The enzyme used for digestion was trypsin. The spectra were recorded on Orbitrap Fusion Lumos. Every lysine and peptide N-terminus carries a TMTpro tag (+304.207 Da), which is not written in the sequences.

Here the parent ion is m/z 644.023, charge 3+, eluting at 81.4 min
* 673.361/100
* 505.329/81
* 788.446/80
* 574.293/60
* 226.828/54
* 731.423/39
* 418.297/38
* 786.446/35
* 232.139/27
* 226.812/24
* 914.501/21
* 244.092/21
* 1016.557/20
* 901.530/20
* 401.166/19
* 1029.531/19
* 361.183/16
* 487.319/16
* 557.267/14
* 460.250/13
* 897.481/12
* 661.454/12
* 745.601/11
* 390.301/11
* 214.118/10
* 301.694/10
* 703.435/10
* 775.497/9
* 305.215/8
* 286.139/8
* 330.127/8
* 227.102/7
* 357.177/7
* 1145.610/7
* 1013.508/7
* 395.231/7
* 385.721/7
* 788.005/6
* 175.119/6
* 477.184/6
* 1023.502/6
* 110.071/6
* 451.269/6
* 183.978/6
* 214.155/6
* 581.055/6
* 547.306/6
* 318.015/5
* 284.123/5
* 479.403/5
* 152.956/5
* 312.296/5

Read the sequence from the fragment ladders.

In neutral form, the 3+ precursor at m/z 644.023 has a mass of 1929.047 Da.

y ladder from the C-terminus, baseline water + proton = 19.018:
y1 175.119: +156.101 = R
y2 232.139: +57.020 = G
y3 361.183: +129.044 = E
y4 460.250: +99.067 = V
y5 574.293: +114.043 = N
y6 673.361: +99.068 = V
y7 786.446: +113.085 = L/I
y8 914.501: +128.055 = Q
y9 1029.531: +115.030 = D
Delta mass, final y ion to intact peptide (MH+): 900.52 = an unassigned stretch

The b-ion series, read from the N-terminus, with a start of 1.007 (one proton):
b1 418.297: +417.290 = L/I with the terminal +304.21
b2 505.329: +87.032 = S
b4 731.423: +226.094 = a gap consistent with E + P
b5 788.446: +57.023 = G
b6 901.530: +113.084 = L/I
b7 1016.557: +115.027 = D

Partial sequence: LS[226.094 Da]GLDQLVNVEGR. L stands for leucine or isoleucine, which have the same mass.

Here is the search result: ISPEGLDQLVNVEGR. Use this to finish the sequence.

Gap 226.094 -> PE (226.095)
Its calculated mass is 1929.049 Da, and the precursor gives 1929.047.

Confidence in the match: almost certain
Ion assignments:
m/z 673.36: y6
m/z 505.33: b2
m/z 788.45: b5
m/z 574.29: y5
m/z 731.42: b4
m/z 418.30: b1
m/z 786.45: y7
m/z 232.14: y2
m/z 914.50: y8
m/z 244.09: internal-DQ
m/z 1016.56: b7
m/z 901.53: b6
m/z 1029.53: y9
m/z 361.18: y3
m/z 487.32: b2-H2O
m/z 557.27: y5-NH3
m/z 460.25: y4
m/z 897.48: y8-NH3
m/z 390.30: a1
m/z 214.12: internal-VN
m/z 305.22: tag ion
m/z 286.14: internal-GLD
m/z 227.10: internal-PE
m/z 357.18: internal-LDQ
m/z 175.12: y1
m/z 284.12: internal-PEG